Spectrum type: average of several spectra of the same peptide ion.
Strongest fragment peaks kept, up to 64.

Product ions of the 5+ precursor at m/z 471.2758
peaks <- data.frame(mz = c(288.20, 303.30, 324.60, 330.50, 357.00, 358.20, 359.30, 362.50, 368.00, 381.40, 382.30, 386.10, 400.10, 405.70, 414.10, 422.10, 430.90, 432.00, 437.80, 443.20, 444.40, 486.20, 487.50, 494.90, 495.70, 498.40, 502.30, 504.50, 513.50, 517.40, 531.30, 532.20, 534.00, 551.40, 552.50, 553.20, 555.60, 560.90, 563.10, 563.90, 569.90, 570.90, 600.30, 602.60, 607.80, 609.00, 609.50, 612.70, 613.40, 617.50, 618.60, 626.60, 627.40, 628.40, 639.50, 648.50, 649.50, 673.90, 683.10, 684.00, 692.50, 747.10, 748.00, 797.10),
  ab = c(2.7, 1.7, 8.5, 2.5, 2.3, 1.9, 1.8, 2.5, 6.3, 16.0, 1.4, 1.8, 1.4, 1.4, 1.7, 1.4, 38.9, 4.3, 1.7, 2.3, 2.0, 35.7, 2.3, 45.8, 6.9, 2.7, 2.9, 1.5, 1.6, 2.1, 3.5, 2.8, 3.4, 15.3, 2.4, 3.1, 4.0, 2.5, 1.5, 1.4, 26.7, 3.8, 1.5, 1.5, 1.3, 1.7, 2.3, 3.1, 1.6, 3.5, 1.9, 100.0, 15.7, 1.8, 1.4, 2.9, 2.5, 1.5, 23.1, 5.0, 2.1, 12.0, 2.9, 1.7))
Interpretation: VKDEKPQLSLLLQVLTDEKR
Confidence: 0.99
Modified residues: none | Monoisotopic mass: 2351.3424 Da | Matched intensity: 61% | Organism: Escherichia coli | Order not shown by the fragments: V1-L10, T16-R20
Fragment matches: 626.60 b11^2+, 494.90 y8^2+, 430.90 y7^2+, 569.90 b10^2+, 683.10 b12^2+, 381.40 y6^2+, 551.40 y9^2+, 747.10 b13^2+, 324.60 y5^2+

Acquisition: The sample comes from Escherichia coli. Fragmentation | CID. Fragment m/z values are accurate only to about 0.5.